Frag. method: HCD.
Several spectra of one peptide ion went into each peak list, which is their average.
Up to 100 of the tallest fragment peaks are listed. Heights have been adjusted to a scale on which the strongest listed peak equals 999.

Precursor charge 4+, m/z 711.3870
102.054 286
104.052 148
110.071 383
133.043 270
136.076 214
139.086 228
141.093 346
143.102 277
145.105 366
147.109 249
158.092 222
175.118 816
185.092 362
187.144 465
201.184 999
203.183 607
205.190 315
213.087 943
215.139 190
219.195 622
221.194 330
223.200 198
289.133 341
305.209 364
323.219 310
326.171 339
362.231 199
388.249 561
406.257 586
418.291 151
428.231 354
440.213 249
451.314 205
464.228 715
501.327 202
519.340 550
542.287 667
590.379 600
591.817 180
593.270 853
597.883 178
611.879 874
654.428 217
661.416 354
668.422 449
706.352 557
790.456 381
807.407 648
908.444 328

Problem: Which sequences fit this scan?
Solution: {"[iTRAQ8plex]-TIAAEK[iTRAQ8plex]LPDLNC[Carbamidomethyl]TTIESAMR": "99%"}

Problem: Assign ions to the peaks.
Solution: y1 (175.118), y4 (464.228), y5 (593.270), y6 (706.352), y7 (807.407), y8 (908.444), b1 (406.257), b2 (519.340), b3 (590.379), b4 (661.416), b5 (790.456), b6^2 (611.879), b7^2 (668.422), y1-NH3 (158.092), y2-NH3 (289.133), b2-H2O (501.327), internal-PD-CO (185.092), internal-TI-CO (187.144), internal-PD (213.087), internal-TI (215.139), internal-LPD (326.171), internal-PDLN (440.213), imm. E (102.054), imm. M (104.052), imm. C(cam) (133.043), intact tag (305.209)

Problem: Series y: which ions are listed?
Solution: y1, y4, y5, y6, y7 and y8.

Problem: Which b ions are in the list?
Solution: b1, b2, b3, b4, b5, b6 and b7.

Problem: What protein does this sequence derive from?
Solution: Large ribosomal subunit protein uL11c (RPL11, Q9MAP3), residues 176 to 195.

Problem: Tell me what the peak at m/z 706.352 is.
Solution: m/z 706.352 corresponds to y6, i.e. the last 6 residues (IESAMR), charge 1+.